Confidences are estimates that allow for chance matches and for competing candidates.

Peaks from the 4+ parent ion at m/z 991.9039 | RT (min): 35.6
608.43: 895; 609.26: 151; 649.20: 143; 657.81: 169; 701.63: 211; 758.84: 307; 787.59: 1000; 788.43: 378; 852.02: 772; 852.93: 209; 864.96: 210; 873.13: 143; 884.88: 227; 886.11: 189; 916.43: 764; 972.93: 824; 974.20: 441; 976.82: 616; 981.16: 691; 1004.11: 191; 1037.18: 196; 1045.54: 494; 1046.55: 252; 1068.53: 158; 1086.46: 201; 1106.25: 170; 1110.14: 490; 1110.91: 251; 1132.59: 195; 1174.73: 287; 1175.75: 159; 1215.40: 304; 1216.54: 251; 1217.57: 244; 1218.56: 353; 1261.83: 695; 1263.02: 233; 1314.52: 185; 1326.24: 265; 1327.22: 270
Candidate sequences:
  KAMDYSSSSEEVESSEEEEEEGDGEPSEGSRDTPGGR	90%
Mods: none
Molecular formula: C155H238N44O76S
Monoisotopic mass: 3963.5832 Da
Matched intensity: 53%
Cleavages seen: 11 of 36
Protein match: Misshapen-like kinase 1 (Mink1, Q9JM52)
Precursor neutral mass: 3963.586 Da
Residues whose order the peaks leave open: K1-E10, E11-V12, D23-R37
Ion assignments: 608.43 is b11(2+) or y12(2+); 657.81 is b12(2+); 758.84 is y15(2+); 787.59 is y16(2+); 852.02 is y17(2+); 916.43 is y18(2+); 981.16 is y19(2+); 1045.54 is y20(2+); 1086.46 is b10; 1110.14 is y21(2+); 1174.73 is y22(2+); 1215.40 is y12 or b11; 1261.83 is y24(2+); 1314.52 is b12; 1326.24 is y25(2+)

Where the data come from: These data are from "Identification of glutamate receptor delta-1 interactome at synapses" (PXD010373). Sample origin: Mus musculus. The study maps proteins that bind the glutamate receptor delta-1 (GluD1) at developing synapses, to explain how it organises inhibitory synapses. GluD1 was immunoprecipitated from synaptic membrane fractions of postnatal day 15 mouse brains in three independent replicates, each compared with a control pull-down using total rabbit IgG. Experimental condition: strain: Swiss; material: brain synaptic membrane fraction; time: postnatal day 15; extract: immunoprecipitation, on-bead tryptic digest. The digestion used trypsin. Tandem mass spectra were obtained on Orbitrap Fusion Lumos by means of HCD fragmentation. Fragment masses are of low resolution, good to about 0.5 m/z.